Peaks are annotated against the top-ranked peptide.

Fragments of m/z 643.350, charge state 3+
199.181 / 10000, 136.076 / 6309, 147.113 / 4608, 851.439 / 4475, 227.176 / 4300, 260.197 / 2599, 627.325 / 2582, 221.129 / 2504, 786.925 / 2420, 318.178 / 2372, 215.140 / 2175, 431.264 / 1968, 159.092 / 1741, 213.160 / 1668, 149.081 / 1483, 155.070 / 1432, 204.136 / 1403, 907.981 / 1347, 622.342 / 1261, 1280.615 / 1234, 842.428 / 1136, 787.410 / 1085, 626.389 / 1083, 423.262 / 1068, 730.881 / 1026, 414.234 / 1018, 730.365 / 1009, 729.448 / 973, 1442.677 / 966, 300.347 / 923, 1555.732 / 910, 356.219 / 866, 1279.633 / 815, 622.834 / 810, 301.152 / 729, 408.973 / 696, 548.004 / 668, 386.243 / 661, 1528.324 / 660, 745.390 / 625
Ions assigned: 199.181 [a2] | 136.076 [Imm-Y] | 147.113 [y1] | 851.439 [y14++] | 227.176 [b2] | 260.197 [y2] | 786.925 [y13++] | 215.140 [int LT] | 907.981 [y15++] | 622.342 [y10++] | 842.428 [y14-H2O++] | 423.262 [y3] | 356.219 [b3]
Possible peptides: {"LLELTDYRESLATYLK": "99%"}
Modified residues: none; Formula: C88H142N20O28; Bonds covered: 7 of 15; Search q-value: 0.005; Protein: Nucleolar protein 5, putative (PF3D7_1008800, Q8IJV7); Protein positions: 264-279; Taxon: Plasmodium falciparum; Observed mass: 1927.028 Da; Order not fixed by the main ion series: L4-D6, Y7-T13

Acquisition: Taxonomy: Plasmodium falciparum 3D7. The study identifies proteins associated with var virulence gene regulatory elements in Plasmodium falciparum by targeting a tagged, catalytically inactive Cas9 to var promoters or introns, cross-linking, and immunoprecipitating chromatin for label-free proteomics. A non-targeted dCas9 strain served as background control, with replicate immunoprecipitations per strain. The sample: strain: 3D7. The digestion used trypsin. Which instrument and fragmentation? Q Exactive HF-X and HCD.